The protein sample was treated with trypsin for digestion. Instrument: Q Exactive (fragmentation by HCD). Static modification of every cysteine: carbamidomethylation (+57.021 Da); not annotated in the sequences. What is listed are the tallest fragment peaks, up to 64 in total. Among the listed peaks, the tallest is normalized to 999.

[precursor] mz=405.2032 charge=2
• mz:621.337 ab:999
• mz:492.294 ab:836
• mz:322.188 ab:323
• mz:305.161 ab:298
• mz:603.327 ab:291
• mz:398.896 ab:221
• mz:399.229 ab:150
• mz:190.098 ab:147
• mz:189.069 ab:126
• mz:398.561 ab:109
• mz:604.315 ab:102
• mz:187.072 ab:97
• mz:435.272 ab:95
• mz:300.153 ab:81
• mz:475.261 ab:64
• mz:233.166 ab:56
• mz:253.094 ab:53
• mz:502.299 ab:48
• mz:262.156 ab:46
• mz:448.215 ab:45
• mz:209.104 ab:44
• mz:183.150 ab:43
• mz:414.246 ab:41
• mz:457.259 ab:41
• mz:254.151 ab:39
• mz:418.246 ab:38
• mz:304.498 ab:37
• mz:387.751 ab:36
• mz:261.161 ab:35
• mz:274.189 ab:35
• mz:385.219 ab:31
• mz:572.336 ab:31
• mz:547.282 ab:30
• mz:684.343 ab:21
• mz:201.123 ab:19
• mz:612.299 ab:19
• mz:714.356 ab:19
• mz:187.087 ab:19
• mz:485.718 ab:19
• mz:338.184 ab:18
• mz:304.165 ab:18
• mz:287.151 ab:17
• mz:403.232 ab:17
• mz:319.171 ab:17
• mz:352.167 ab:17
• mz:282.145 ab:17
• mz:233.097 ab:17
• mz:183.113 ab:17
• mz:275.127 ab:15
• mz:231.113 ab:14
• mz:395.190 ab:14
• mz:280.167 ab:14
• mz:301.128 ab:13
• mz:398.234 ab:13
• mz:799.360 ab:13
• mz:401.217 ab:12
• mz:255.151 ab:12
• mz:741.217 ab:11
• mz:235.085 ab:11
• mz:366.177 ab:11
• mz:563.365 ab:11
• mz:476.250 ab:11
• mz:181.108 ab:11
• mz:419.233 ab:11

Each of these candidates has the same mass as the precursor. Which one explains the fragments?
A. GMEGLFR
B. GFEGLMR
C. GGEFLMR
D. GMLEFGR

Candidate A.

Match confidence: fairly high, 95%
Assigned peaks: y5+ at 621.337 | y4+ at 492.294 | y2+ at 322.188 | y2-NH3+ at 305.161 | y5-H2O+ at 603.327 | b2+ at 189.069 | y5-NH3+ at 604.315 | internal-EG at 187.072 | y3+ at 435.272 | internal-EGL at 300.153 | internal-LF-CO at 233.166 | y3-NH3+ at 418.246 | internal-LF at 261.161 | internal-EGL-H2O at 282.145